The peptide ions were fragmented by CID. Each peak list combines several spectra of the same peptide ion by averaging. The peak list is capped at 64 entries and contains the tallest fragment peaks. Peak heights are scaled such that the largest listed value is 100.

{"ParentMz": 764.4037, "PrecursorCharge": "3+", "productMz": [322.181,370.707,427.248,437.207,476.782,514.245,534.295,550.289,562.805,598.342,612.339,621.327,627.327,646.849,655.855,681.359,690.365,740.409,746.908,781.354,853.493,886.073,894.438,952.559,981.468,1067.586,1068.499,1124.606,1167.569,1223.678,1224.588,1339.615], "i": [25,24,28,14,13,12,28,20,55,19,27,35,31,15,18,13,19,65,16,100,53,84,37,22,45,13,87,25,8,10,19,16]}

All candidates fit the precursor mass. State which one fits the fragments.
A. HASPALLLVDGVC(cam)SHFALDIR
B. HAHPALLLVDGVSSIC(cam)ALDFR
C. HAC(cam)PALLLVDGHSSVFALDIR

The answer is B, HAHPALLLVDGVSSIC(cam)ALDFR. For the b and y ions, the match counts are 0 for A, 26 for B and 0 for C.

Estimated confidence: 99%
Fragment assignments:
781.354 → y6
1068.499 → y9
740.409 → b7
562.805 → b11++
853.493 → b8
981.468 → y8
894.438 → y7
621.327 → y5
627.327 → b6
534.295 → b10++
427.248 → b8++
612.339 → b12++
1124.606 → b11
322.181 → y2
370.707 → b7++
952.559 → b9
550.289 → y4
1224.588 → y11
690.365 → b14-H2O++
655.855 → b13++
746.908 → b15-H2O++
1339.615 → y12
646.849 → b13-H2O++
437.207 → y3
476.782 → b9++
1067.586 → b10
514.245 → b5
1223.678 → b12
1167.569 → y10